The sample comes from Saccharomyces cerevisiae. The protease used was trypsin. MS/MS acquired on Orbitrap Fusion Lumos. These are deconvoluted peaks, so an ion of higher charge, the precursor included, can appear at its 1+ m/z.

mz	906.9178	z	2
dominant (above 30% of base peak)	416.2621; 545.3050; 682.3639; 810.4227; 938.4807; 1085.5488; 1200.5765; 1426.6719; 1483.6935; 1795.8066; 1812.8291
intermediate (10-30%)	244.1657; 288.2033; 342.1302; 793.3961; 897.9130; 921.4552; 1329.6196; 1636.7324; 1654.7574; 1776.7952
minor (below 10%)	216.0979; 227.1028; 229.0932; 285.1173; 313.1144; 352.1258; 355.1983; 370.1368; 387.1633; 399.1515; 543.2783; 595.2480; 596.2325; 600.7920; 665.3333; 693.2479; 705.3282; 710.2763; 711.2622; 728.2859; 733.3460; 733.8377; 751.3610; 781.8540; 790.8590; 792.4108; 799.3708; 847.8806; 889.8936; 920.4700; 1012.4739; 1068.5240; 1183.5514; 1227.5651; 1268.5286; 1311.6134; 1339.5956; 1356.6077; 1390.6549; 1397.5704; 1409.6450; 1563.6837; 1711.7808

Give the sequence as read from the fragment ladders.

The precursor is at m/z 906.9178, its charge is 2+, and its neutral mass is 1811.821 Da.

Start at 19.018 (water plus a proton) and follow the y series from the C-terminus:
y2 288.2033: +269.1855 = tentatively L/I + R, order unknown
y3 416.2621: +128.0588 = Q
y4 545.3050: +129.0429 = E
y5 682.3639: +137.0589 = H
y6 810.4227: +128.0588 = Q
y7 938.4807: +128.0580 = Q
y8 1085.5488: +147.0681 = F
y9 1200.5765: +115.0277 = D
y10 1329.6196: +129.0431 = E
y11 1426.6719: +97.0523 = P
y12 1483.6935: +57.0216 = G
y14 1654.7574: +171.0639 = tentatively G + N, order unknown
y15 1711.7808: +57.0234 = G
From: last y ion; to: whole peptide (MH+); difference: 101.05 = T

Reading the b ions from the N-terminus, with a proton (1.007) as the start:
b 216.0979: +215.0906 = tentatively N + T, or Q + S, order unknown
b 387.1633: +171.0654 = tentatively G + N, order unknown
b 728.2859: +341.1226 = unidentified residues
b 1268.5286: +540.2427 = unidentified residues
b 1397.5704: +129.0418 = E
Gap between the last b ion and the whole peptide (MH+, less water): 397.25 = unidentified residues

Given the precursor mass, the b ion at 216.0979 and the y ion at 1654.7574 break bonds that are 57.02 apart: G
Given the precursor mass, the b ion at 216.0979 and the y ion at 1483.6935 break bonds that are 114.04 apart: N

What the steps support is TGGNGPEDFQQHEQ<gap 269.1855>; they leave the rest open.

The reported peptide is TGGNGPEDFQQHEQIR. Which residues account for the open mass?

269.1855 = IR (calculated 269.185)
Whole peptide: calculated 1811.819 Da, measured 1811.821.

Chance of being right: 0.99
Labelled peaks:
- b3, 216.0979
- internal PE, 227.1028
- internal GGN, 229.0932
- y2, 288.2033
- b4-NH3, 313.1144
- internal PED, 342.1302
- b5-NH3, 370.1368
- b5, 387.1633
- internal GPED, 399.1515
- y3, 416.2621
- y8++, 543.2783
- y4, 545.3050
- b7-H2O, 595.2480
- b7-NH3, 596.2325
- y9++, 600.7920
- y5-NH3, 665.3333
- y5, 682.3639
- y11-NH3++, 705.3282
- b8-H2O, 710.2763
- b8-NH3, 711.2622
- b8, 728.2859
- y12-H2O++, 733.3460
- y12-NH3++, 733.8377
- y13-NH3++, 790.8590
- y6-H2O, 792.4108
- y6-NH3, 793.3961
- y13++, 799.3708
- y6, 810.4227
- y15-NH3++, 847.8806
- prec-H2O++, 897.9130
- y7-H2O, 920.4700
- y7-NH3, 921.4552
- y7, 938.4807
- y8-NH3, 1068.5240
- y8, 1085.5488
- y9-NH3, 1183.5514
- y9, 1200.5765
- b12, 1268.5286
- y10-H2O, 1311.6134
- y10, 1329.6196
- b13, 1397.5704
- y11-NH3, 1409.6450
- y11, 1426.6719
- y12, 1483.6935
- y14, 1654.7574
- y15, 1711.7808
- prec, 1812.8291